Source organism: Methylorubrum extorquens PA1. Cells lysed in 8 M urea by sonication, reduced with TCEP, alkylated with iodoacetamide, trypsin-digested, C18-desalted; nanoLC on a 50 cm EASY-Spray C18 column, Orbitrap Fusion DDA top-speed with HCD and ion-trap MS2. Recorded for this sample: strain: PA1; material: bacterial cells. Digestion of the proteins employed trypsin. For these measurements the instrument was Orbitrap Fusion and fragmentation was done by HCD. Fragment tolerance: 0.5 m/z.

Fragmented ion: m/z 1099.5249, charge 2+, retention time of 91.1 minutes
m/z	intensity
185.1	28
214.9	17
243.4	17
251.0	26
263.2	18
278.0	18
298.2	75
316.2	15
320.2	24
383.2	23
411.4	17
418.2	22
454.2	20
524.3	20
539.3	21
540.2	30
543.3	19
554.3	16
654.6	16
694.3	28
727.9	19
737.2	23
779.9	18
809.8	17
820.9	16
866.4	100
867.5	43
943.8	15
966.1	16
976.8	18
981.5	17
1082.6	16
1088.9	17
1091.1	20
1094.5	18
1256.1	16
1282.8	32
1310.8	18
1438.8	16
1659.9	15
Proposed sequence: SPLIELTYNWDPETYSGGR (90%)
PTMs: none | Monoisotopic mass: 2197.0328 Da | Precursor error: +1.1 ppm | Matched intensity: 41% | Bonds covered: 7 of 18 | Precursor neutral mass: 2197.035 Da
Explained peaks: 185.1 (b2); 298.2 (b3); 383.2 (a4); 411.4 (b4); 539.3 (y5); 540.2 (b5); 820.9 (y14-H2O^2); 866.4 (y8); 867.5 (y8 M+1); 981.5 (y9); 1659.9 (b14)